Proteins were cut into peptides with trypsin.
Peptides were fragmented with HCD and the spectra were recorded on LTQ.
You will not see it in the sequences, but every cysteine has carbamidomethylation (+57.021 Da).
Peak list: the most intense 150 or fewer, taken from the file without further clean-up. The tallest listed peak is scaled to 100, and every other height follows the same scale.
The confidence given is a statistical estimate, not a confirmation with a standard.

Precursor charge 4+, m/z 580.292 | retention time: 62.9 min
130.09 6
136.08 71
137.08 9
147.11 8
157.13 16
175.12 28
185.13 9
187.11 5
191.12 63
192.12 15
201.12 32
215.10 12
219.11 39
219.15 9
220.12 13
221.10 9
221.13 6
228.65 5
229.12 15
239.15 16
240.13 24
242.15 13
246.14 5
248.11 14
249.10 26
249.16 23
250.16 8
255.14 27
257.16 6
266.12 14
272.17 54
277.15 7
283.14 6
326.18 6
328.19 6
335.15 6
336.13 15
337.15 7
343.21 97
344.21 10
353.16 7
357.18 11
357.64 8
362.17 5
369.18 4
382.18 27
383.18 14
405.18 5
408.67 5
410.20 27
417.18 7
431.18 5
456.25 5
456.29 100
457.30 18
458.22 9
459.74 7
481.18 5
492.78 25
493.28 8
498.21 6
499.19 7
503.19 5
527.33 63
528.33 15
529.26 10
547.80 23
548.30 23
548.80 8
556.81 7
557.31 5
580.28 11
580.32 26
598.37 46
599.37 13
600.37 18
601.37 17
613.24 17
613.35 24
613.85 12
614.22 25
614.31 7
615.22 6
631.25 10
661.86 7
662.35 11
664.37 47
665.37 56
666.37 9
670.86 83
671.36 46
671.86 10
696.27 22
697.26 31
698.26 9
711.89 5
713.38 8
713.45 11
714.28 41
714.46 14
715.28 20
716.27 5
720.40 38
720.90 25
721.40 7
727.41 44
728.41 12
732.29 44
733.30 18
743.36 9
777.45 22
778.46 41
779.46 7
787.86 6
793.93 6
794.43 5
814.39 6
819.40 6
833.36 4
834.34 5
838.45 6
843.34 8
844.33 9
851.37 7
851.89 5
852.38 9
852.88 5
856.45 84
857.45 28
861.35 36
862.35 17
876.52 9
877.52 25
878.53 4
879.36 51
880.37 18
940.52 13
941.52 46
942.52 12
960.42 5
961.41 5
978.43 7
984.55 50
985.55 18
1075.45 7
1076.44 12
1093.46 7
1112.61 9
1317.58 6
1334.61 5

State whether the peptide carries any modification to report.
Modifications to report: none.

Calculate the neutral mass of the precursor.
Take the m/z, subtract 1.00728, multiply what remains by 4, and you get 2317.139 Da.

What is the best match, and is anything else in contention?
{"QHSYDTFVDLQKEEAALAPR": "99%"}

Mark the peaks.
y1	175.12
y2	272.17
y3	343.21
y4	456.29
y4 2+	228.65
y5	527.33
y6	598.37
y7	727.41
y8	856.45
y9	984.55
y9 2+	492.78
y10	1112.61
y10 2+	556.81
y11 2+	613.35
y12 2+	670.86
y13 2+	720.40
y14 2+	793.93
b2	266.12
b3	353.16
b5	631.25
b6	732.29
b7	879.36
b8	978.43
b9	1093.46
b11	1334.61
y2-NH3	255.14
y3-NH3	326.18
y8-H2O	838.45
y10-H2O 2+	547.80
y12-H2O 2+	661.86
y12-NH3 2+	662.35
y13-NH3 2+	711.89
b2-H2O	248.11
b2-NH3	249.10
b3-H2O	335.15
b3-NH3	336.13
b4-H2O	498.21
b4-NH3	499.19
b5-H2O	613.24
b5-NH3	614.22
b6-H2O	714.28
b6-H2O 2+	357.64
b7-H2O	861.35
b7-H2O 2+	431.18
b8-H2O	960.42
b8-NH3	961.41
b9-H2O	1075.45
b9-NH3	1076.44
b11-NH3	1317.58
b13-NH3 2+	787.86
b14-H2O 2+	851.89
b14-NH3 2+	852.38
a7	851.37
internal AL-CO	157.13
internal AL	185.13
internal VD-CO	187.11
internal DL-CO	201.12
internal VD	215.10
internal DL	229.12
internal LQ	242.15
internal QK	257.16
internal VDL	328.19
internal DLQ	357.18
internal FVD	362.17
internal VDLQ	456.25
internal KEEA	458.22
internal HSYD	503.19
imm Y	136.08
imm Y 13C	137.08
y3 13C	344.21
y4 13C	457.30
y9 2+ 13C	493.28
y5 13C	528.33
y10 2+ 13C	557.31
y6 13C	599.37
y11 2+ 13C	613.85
b5-NH3 13C	615.22
y12 2+ 13C	671.36
y12 2+ 13C2	671.86
y13 2+ 13C	720.90
y13 2+ 13C2	721.40
y7 13C	728.41
b6 13C	733.30
y14 2+ 13C	794.43
b14-NH3 2+ 13C	852.88
y8 13C	857.45
b7-H2O 13C	862.35
b7 13C	880.37
y9 13C	985.55

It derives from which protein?
Glutamate receptor ionotropic, NMDA 2B (Grin2b, Q01097), residues 1301 to 1320.